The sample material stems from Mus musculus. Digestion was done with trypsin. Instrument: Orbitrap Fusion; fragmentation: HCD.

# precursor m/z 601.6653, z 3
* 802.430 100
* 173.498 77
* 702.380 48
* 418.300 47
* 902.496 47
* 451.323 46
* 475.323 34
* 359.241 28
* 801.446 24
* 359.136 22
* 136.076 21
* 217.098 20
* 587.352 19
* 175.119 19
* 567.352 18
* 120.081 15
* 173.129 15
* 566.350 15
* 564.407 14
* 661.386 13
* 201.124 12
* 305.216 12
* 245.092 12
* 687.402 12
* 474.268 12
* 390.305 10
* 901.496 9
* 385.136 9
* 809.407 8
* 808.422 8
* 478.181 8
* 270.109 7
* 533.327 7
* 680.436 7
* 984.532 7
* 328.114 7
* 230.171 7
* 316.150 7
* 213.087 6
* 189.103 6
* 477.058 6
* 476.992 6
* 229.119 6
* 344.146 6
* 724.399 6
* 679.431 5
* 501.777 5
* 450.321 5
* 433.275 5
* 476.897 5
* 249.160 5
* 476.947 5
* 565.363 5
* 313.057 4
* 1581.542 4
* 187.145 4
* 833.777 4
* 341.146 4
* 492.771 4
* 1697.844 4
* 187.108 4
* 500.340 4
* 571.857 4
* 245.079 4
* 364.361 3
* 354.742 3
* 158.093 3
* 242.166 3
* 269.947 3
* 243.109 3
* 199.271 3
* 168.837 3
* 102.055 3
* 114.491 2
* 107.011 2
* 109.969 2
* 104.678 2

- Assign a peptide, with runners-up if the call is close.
  [TMTpro]-LGPDDVTVDIDAIR
Match confidence: 0.99

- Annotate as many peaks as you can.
  y1-NH3 158.09, int. VT-CO 173.13, y1 175.12, int. VT 201.12, int. PD 213.09, int. DI 229.12, int. GPD 270.11, cleaved tag 305.22, int. DVT 316.15, int. PDD 328.11, int. DID 344.15, y3 359.24, int. GPDD 385.14, a1 390.31, b1 418.30, y4 474.27, b2 475.32, y9-NH3++ 492.77, y5 587.35, b4 687.40, y6 702.38, y7 801.45, b5 802.43, b6 901.50, y8 902.50, b7-H2O 984.53

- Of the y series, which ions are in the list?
  y1, y3, y4, y5, y6, y7 and y8.

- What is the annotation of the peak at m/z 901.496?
  The ion b6 accounts for m/z 901.496: the first 6 residues (LGPDDV), charge 1+.

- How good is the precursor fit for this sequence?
  The deviation from the calculated m/z of 601.6655 is -0.3 ppm.